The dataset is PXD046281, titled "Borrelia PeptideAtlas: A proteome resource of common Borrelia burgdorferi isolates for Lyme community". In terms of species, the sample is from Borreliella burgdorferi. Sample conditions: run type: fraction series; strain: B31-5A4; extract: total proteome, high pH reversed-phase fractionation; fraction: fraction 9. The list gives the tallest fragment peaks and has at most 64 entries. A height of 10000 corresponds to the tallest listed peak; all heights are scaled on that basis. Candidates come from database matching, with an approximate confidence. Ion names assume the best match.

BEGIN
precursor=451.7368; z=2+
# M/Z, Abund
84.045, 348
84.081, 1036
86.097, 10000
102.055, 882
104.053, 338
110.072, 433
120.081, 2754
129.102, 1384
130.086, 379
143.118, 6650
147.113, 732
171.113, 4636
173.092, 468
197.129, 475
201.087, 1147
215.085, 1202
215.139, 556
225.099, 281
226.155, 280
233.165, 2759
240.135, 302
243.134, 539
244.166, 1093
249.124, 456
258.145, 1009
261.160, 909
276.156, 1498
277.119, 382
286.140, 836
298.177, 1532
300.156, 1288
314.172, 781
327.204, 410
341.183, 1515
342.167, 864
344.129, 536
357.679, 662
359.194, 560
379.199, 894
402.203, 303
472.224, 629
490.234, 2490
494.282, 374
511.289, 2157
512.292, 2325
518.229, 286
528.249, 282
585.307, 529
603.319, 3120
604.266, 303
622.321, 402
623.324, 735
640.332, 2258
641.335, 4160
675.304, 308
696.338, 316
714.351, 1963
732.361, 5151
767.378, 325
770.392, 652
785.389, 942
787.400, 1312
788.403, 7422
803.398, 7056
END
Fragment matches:
y4+	490.234
y5+ +L	603.319
y6+ +E	732.361
b1+ +(+42.01)-K	171.113
b2+ +E	300.156
b6+	787.400
y4-H2O+	472.224
y6-H2O+	714.351
a1+	143.118
imm(E-H2O)	84.045
imm(K-NH3)	84.081
imm(L/I)	86.097
imm(E)	102.055
imm(M)	104.053
Best candidate: (+42.01)-KELNLM(+15.99)P, 98%
PTMs: acetylation on the N-terminus and oxidation on M6
Elemental formula: C39H67N9O13S
Precursor neutral mass: 901.459 Da